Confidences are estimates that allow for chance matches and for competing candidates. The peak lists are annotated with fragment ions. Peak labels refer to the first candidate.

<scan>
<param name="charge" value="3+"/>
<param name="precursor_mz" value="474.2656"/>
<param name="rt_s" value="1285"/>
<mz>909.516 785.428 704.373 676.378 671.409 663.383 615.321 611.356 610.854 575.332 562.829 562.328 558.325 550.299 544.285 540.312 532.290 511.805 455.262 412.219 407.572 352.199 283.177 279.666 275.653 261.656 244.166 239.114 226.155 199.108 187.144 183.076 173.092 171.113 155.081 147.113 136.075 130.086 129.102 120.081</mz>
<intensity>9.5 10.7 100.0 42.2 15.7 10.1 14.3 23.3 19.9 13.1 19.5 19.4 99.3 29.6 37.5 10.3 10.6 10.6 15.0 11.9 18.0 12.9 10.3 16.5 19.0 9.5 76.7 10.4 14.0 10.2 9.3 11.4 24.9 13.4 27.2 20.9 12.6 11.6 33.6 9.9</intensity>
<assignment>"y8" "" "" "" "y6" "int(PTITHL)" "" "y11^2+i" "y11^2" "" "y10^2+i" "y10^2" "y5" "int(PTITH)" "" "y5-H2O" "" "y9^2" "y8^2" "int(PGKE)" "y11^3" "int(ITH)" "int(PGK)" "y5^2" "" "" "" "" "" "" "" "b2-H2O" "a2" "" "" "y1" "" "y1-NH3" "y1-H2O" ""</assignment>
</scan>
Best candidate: EAPTITHLPGKEK, confident
PTMs: none
Calculated mass: 1419.7722 Da
Bonds covered: 7 of 12
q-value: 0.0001
Taxon: Pisum sativum
Observed mass: 1419.775 Da
Residues whose order the peaks leave open: E1-A2, T6-H7, P9-E12

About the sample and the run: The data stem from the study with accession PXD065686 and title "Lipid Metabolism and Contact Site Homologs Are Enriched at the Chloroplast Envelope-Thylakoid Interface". Origin (species): Lathyrus oleraceus. Conditions of this sample: material: chloroplast membrane fraction; extract: sucrose gradient membrane fraction, in-gel tryptic digest. The proteins underwent trypsin digestion. Note that the instrument was Orbitrap Eclipse.